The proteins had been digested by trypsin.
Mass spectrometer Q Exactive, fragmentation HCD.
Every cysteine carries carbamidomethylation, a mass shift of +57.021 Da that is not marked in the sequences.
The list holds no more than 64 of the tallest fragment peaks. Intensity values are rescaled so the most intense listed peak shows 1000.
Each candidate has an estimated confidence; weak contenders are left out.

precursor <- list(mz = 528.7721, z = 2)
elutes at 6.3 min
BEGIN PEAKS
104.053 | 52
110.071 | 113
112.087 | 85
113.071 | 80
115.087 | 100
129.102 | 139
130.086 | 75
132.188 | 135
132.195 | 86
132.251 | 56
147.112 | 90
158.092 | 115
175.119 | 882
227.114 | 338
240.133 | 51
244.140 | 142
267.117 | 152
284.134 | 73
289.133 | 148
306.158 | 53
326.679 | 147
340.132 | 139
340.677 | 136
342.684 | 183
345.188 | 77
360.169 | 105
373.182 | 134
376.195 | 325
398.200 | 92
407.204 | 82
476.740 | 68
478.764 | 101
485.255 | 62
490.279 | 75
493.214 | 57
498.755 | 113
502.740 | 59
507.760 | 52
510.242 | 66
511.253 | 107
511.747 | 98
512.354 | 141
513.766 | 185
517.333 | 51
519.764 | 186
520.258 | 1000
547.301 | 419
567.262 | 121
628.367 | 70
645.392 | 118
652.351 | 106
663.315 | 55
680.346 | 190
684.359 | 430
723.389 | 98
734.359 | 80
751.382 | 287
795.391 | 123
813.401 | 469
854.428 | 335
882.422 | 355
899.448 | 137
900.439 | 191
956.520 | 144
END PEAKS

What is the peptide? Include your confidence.
1. SREHGIAMR [0.99]

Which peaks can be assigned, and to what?
520.258 prec-NH3^2 | 175.119 y_1 | 813.401 y_7 | 684.359 y_6 | 547.301 y_5 | 882.422 b_8 | 227.114 b_2-NH3 | 854.428 a_8 | 376.195 b_7^2 | 751.382 b_7 | 680.346 b_6 | 519.764 prec-H2O^2 | 342.684 y_6^2 | 289.133 y_2-NH3 | 244.140 b_2 | 340.677 b_6^2 | 373.182 b_3 | 795.391 y_7-H2O | 567.262 b_5 | 158.092 y_1-NH3 | 110.071 imm(H) | 652.351 a_6 | 360.169 y_3-NH3 | 723.389 a_7 | 398.200 y_7-H2O^2 | 112.087 imm(R-NH3) | 407.204 y_7^2 | 734.359 b_7-NH3 | 345.188 a_3 | 490.279 y_4 | 284.134 b_5^2 | 476.740 y_8-NH3^2 | 510.242 b_4 | 485.255 y_8^2 | 493.214 b_4-NH3 | 663.315 b_6-NH3 | 306.158 y_2 | 104.053 imm(M)

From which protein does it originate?
COX assembly mitochondrial protein 2 homolog (CMC2, Q9NRP2), residues 59 to 67.

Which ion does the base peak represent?
m/z 520.258 is labelled prec-NH3^2, which refers to the whole peptide after loss of ammonia.

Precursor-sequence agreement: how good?
Calc. m/z 528.7720, error +0.2 ppm.

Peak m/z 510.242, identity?
The signal at m/z 510.242 is annotated b_4: the first 4 residues (SREH), charge 1+.